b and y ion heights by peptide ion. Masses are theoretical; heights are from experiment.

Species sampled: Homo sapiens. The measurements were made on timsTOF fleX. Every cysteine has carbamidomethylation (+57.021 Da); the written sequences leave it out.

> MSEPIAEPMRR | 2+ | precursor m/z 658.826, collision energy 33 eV
688.356	54	y5
758.339	39	b7
872.477	36	y7
969.530	63	y8
1142.533	46	b10
1185.604	100	y10

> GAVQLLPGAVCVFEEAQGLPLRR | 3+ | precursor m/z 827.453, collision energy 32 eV
949.999	100	y17++
1006.541	38	y18++
1063.083	70	y19++
1127.112	18	y20++
1176.646	37	y21++
1414.780	15	y12

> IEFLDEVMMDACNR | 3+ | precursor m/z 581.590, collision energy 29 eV
815.339	35	y13++
897.338	37	y7
977.465	13	b8
996.406	56	y8
1125.449	100	y9